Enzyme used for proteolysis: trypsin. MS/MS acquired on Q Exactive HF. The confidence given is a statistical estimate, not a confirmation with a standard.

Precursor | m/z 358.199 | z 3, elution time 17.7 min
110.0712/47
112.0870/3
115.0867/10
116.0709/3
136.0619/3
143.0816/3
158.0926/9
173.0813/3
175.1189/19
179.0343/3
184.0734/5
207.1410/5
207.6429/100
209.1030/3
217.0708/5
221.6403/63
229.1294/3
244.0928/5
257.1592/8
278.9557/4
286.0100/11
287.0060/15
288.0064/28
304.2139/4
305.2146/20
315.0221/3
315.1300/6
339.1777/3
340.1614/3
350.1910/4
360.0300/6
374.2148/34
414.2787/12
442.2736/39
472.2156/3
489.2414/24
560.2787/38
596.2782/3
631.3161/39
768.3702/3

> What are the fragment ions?
175.1189 y1 +R, 374.2148 y3 +QA, 489.2414 y4 +D, 560.2787 y5 +A, 631.3161 y6 +A, 442.2736 b1 +[TMTpro]-H, 221.6403 b1²⁺, 257.1592 b2²⁺ +A, 350.1910 b4²⁺ +AD, 158.0926 y1-NH3, 229.1294 y2-NH3, 472.2156 y4-NH3, 414.2787 a1, 115.0867 internal AA-CO, 143.0816 internal AA, 244.0928 internal DQ, 315.1300 internal ADQ, 110.0712 immonium H, 112.0870 immonium R-NH3, 305.2146 tag ion

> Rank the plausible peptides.
- [TMTpro]-HAADQAR [99%]

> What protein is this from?
Sodium/calcium exchanger 1 (Slc8a1, Q01728), residues 379 to 385.

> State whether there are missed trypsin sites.
No, none.